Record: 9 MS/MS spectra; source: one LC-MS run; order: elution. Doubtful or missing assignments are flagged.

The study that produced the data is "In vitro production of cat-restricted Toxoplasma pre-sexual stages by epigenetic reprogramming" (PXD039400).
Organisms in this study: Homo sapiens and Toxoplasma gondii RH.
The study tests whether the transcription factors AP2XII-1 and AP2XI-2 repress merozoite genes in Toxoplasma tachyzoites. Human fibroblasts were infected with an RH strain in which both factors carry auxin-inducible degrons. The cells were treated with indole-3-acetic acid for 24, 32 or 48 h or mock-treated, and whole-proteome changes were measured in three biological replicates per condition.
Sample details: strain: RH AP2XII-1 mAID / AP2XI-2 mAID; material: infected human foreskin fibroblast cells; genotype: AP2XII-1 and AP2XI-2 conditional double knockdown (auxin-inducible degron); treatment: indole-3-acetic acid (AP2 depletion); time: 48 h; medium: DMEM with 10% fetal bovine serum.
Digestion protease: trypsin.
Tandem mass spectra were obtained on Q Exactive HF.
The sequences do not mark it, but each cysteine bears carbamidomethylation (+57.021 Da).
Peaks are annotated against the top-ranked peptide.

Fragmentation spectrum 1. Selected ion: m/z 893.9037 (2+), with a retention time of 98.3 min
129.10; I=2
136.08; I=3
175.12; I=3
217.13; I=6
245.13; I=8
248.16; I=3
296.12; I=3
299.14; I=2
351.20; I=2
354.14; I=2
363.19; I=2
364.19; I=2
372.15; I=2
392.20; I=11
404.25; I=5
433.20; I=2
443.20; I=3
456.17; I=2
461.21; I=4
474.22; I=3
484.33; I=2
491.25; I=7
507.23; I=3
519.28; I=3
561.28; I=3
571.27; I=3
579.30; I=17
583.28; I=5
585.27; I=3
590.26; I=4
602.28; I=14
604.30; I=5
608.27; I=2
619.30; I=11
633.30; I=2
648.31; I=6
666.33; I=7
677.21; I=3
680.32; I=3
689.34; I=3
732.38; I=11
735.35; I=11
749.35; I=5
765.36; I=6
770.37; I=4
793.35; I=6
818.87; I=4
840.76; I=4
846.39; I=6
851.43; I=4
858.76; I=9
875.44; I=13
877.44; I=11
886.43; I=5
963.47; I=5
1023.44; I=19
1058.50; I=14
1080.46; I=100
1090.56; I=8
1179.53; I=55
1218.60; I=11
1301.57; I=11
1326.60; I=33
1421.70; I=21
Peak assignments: 1080.46 y10, 1179.53 y11, 1326.60 y12, 1023.44 y9, 735.35 y7, 392.20 int PFF, 245.13 int PF, 648.31 y6, 846.39 y8-NH3, 217.13 int PF-CO, 404.25 y4, 590.26 y11 2+, 519.28 y5, 443.20 b4-H2O, 296.12 b3-H2O, 608.27 b5, 129.10 y1-H2O
Best match: DTPFFVGCQSEDSVAK - 99%
Modifications: only the fixed ones; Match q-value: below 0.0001; Observed mass: 1785.793 Da

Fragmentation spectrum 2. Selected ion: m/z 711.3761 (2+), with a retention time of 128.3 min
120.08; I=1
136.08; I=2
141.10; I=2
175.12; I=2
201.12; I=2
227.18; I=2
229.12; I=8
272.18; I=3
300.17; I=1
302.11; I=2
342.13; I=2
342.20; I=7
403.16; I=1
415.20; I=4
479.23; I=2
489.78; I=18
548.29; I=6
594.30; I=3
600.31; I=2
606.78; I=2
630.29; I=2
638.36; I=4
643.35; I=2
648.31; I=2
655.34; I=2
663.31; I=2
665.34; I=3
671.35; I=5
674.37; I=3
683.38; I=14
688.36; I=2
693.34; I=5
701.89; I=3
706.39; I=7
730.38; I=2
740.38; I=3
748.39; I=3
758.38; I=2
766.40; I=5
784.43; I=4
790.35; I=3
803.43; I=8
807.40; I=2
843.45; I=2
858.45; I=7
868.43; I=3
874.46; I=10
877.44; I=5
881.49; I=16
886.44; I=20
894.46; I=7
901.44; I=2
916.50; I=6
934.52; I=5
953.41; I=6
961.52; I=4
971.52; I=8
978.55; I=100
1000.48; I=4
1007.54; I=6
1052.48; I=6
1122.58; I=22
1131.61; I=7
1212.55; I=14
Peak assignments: 1122.58 y9, 894.46 y7, 1007.54 y8, 877.44 y7-NH3, 766.40 y6, 415.20 b3, 638.36 y5, 272.18 a2, 748.39 y6-H2O, 136.08 Imm-Y, 300.17 b2
Best match: LWDLQQYQVTK - 90%
Modifications: none; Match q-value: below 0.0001; Observed mass: 1420.738 Da

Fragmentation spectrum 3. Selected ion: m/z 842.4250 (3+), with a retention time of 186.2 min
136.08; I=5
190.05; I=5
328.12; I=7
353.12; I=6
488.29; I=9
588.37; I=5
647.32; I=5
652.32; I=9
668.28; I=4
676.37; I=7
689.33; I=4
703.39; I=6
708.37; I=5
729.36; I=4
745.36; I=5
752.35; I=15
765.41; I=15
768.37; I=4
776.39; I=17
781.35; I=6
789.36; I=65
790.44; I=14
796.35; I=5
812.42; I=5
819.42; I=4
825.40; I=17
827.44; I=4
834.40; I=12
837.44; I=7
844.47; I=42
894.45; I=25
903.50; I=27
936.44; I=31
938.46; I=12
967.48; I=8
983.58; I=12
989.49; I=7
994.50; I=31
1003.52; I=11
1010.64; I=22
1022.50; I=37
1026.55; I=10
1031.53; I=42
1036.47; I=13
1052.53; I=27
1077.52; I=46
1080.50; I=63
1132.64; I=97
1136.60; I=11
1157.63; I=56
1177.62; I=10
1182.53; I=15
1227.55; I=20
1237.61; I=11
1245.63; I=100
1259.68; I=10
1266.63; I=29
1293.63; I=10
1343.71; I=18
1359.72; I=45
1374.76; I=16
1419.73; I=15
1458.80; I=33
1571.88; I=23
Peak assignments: 1022.50 b8, 903.50 y8, 894.45 b7, 1343.71 y12, 765.41 b6, 1182.53 b9, 790.44 y7, 652.32 b5, 703.39 y6, 588.37 y5
Best match: LLHCQLEQCPDDLLSDSLLQK - 90%
Modifications: only the fixed ones; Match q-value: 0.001; Observed mass: 2524.253 Da

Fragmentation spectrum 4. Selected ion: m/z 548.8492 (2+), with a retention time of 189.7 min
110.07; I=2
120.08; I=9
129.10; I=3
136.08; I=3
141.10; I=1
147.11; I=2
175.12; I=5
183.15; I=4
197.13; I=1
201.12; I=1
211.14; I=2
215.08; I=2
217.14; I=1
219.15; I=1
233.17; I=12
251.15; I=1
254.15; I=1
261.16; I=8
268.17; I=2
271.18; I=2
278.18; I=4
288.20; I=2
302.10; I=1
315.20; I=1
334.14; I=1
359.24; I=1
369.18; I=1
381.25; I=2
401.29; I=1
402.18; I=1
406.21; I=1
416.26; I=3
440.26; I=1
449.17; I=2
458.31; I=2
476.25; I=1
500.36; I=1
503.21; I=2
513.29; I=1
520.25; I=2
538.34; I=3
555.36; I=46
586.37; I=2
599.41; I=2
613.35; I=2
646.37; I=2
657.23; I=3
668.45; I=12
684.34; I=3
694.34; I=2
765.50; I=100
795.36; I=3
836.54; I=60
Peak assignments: 765.50 y7, 836.54 y8, 555.36 y5, 668.45 y6, 233.17 a2, 120.08 Imm-F, 261.16 b2, 175.12 y1, 278.18 y5 2+, 183.15 int PL-CO, 538.34 y5-NH3, 211.14 int PL, 381.25 int LPVA, 458.31 y4, 288.20 y2, 271.18 y2-NH3, 268.17 int PVA, 359.24 y3, 197.13 int PV
Best match: FLAPLPVALR - 99%
Modifications: none; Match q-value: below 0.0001; Observed mass: 1095.684 Da

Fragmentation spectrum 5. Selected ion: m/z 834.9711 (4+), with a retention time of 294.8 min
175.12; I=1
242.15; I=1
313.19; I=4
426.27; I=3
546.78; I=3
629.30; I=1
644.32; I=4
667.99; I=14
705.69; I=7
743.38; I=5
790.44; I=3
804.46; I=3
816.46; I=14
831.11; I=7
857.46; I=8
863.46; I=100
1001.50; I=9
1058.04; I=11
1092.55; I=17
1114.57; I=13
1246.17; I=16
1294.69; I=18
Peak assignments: 863.46 y24 3+, 1294.69 y24 2+, 1246.17 y23 2+, 831.11 y23 3+, 313.19 b3, 426.27 b4, 242.15 b2
Best match: LQALLPLPPFATDGESARPLPVHEEALLLTK - 60%
Observed mass: 3335.855 Da

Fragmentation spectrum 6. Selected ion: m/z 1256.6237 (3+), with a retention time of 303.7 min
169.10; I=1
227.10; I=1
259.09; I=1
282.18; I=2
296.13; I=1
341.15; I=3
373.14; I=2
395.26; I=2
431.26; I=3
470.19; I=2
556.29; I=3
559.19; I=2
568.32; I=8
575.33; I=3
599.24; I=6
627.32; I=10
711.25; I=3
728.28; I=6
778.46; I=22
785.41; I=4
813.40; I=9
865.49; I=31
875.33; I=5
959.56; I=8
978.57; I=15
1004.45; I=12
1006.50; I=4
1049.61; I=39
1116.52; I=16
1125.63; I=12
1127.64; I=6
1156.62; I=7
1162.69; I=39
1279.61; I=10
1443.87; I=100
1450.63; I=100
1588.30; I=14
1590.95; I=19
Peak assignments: 1450.63 b13, 1443.87 y14, 1162.69 y11, 1049.61 y10, 865.49 y8, 778.46 y7, 1590.95 y15, 1116.52 b10, 978.57 y9, 627.32 b6, 813.40 b7, 568.32 y5, 599.24 int PENEE, 728.28 int PENEEE, 785.41 a7, 431.26 y4, 556.29 b5, 341.15 int NPE, 575.33 int PLHNI, 282.18 int PAI, 395.26 int PAIL, 470.19 int PENE, 373.14 int ENE, 169.10 int PA, 259.09 int EE, 227.10 int PE
Best match: FTIGHAWTSDYGNPENEEEFPAILAISPLHNIGK - 90%
Modifications: none; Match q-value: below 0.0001; Observed mass: 3766.849 Da

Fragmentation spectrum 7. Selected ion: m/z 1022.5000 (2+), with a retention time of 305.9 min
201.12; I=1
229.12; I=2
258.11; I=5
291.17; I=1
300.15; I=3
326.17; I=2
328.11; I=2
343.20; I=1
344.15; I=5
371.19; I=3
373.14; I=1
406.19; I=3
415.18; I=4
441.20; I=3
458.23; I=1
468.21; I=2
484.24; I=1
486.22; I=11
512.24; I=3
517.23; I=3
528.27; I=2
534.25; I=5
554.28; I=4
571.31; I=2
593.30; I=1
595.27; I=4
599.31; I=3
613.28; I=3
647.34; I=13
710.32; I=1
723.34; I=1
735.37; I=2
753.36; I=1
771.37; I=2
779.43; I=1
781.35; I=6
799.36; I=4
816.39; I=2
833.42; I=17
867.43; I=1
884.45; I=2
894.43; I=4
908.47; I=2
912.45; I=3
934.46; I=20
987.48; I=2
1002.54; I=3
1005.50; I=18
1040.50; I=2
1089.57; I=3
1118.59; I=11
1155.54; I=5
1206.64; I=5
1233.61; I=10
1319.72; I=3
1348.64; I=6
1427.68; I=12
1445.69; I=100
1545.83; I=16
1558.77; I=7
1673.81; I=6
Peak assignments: 1445.69 y13, 934.46 y8, 1005.50 y9, 833.42 y7, 647.34 y6, 1427.68 y13-H2O, 1118.59 y10, 486.22 b5, 1233.61 y11, 1558.77 y14, 1673.81 y15, 1348.64 y12, 258.11 b3, 534.25 y5, 344.15 int DLD, 415.18 int ADLD, 441.20 int DLPD, 517.23 y5-NH3, 512.24 int PDDLA, 371.19 b4, 613.28 int PDDLAT, 406.19 y4, 300.15 int ADL, 599.31 b6, 328.11 int PDD, 468.21 b5-H2O, 229.12 int DL, 326.17 int DLP, 987.48 y9-H2O, 816.39 y7-NH3, 571.31 a6, 343.20 a4, 291.17 y3, 201.12 int DL-CO, 458.23 a5
Best match: AADLDLPDDLATWLQDSGK - 99%
Modifications: none; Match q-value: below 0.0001; Observed mass: 2042.985 Da

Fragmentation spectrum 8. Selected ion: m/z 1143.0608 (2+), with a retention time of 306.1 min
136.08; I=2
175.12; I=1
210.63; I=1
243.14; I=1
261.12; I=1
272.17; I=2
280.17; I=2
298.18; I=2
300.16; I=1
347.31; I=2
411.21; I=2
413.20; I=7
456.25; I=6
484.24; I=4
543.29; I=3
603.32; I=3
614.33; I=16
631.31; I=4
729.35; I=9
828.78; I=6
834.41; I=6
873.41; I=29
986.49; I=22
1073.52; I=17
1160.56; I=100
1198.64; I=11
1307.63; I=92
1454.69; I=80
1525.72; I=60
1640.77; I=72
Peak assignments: 1160.56 y12, 1307.63 y13, 1454.69 y14, 1640.77 y16, 1525.72 y15, 873.41 y9, 986.49 y10, 1073.52 y11, 614.33 y6, 729.35 y7, 413.20 int PSLD, 456.25 y4, 631.31 int PSLDAF, 484.24 int PSLDA, 543.29 y5, 136.08 Imm-Y, 280.17 int PSL-H2O, 298.18 int PSL, 272.17 y2, 261.12 int YP, 300.16 int LDA, 175.12 y1
Best match: LAYPSLDAFFSSLGSDASPSPR - 99%
Modifications: none; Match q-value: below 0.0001; Observed mass: 2284.107 Da

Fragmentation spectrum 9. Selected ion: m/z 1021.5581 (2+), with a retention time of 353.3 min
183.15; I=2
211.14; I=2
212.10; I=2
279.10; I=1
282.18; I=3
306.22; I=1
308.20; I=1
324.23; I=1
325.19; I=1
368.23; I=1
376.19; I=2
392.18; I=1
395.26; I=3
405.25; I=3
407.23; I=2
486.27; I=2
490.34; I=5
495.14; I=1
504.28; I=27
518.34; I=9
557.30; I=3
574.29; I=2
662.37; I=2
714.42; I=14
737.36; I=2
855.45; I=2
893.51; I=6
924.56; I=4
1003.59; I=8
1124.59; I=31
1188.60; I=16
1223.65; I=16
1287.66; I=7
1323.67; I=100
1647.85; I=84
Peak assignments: 1323.67 y10, 1647.85 y13, 395.26 b4, 282.18 int PIA, 855.45 y6, 211.14 b2, 183.15 a2, 212.10 int PN, 325.19 int PNI, 306.22 b3-H2O, 324.23 b3
Best match: LPIAPNIPANWWFVTFR - 90%
Modifications: none; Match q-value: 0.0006; Observed mass: 2041.102 Da